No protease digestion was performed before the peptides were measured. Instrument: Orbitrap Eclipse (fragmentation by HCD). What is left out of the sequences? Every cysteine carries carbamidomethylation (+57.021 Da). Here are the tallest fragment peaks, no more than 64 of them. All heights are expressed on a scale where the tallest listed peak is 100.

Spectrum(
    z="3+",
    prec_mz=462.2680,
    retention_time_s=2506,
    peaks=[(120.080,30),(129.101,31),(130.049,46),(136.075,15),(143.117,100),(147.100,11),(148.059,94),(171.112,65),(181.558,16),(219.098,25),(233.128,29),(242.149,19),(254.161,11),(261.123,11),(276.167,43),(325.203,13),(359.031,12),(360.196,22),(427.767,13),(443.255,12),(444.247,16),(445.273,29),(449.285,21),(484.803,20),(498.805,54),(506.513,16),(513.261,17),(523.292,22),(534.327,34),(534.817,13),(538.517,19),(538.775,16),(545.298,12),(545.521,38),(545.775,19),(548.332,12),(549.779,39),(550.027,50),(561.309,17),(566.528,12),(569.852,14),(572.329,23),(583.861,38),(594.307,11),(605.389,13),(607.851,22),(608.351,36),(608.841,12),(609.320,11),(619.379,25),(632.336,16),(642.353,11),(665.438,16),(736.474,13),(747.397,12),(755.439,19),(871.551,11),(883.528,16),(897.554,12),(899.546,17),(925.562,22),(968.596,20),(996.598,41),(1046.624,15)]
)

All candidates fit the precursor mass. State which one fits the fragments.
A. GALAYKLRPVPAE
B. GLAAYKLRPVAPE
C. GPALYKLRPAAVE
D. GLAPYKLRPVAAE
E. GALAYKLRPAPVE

D, peptide GLAPYKLRPVAAE. b and y ions matched: 6 for A, 6 for B, 9 for C, 15 for D and 4 for E.

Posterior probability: 0.99
Assigned peaks: a2 (143.117); y1 (148.059); b2 (171.112); b9^2 (498.805); y1-18 (130.049); b9 (996.598); b11^2 (583.861); int. PY-28 (233.128); b12^2 (619.379); y2 (219.098); y10^2 (572.329); y11^2 (607.851); b3 (242.149); y7 (755.439); b8 (899.546); y8 (883.528); Y immonium (136.075); b10^2 (548.332); y6 (642.353); a8 (871.551); int. PY (261.123); int. RP (254.161)